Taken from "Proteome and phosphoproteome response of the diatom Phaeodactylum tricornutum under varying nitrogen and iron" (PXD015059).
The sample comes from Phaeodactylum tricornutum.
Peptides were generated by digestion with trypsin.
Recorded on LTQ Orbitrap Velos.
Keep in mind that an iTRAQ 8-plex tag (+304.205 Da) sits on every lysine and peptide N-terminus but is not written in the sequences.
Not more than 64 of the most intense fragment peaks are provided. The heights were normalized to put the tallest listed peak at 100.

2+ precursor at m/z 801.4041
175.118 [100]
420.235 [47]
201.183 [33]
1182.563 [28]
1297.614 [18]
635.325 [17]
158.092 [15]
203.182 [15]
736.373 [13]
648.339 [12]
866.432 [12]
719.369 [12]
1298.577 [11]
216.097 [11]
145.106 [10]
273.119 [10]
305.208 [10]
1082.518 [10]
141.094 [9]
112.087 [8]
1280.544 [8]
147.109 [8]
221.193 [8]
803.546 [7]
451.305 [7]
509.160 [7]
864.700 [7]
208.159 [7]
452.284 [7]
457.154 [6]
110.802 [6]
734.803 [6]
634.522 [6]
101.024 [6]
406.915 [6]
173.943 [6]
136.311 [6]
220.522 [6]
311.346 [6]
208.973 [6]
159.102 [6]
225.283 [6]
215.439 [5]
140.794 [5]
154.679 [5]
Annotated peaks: y1 = 175.12 | y6 = 648.34 | y7 = 719.37 | y8 = 866.43 | y11 = 1182.56 | b1 = 420.24 | b3 = 635.33 | b4 = 736.37 | y1-NH3 = 158.09 | y2-NH3 = 273.12 | int(TN) = 216.10 | R-NH3 immonium = 112.09 | tag ion = 305.21
Leading candidate: DTNTFASASLDR, very high
Mods: only the fixed ones
Chemical formula: C60[13C]7H108N19[15N]O25
Theoretical neutral mass: 1600.8000 Da
Precursor mass error: -3.9 ppm
Matched intensity: 53%
Bonds covered: 6 of 11
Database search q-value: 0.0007
Organism: Phaeodactylum tricornutum
Residues whose order the peaks leave open: T2-N3, S7-D11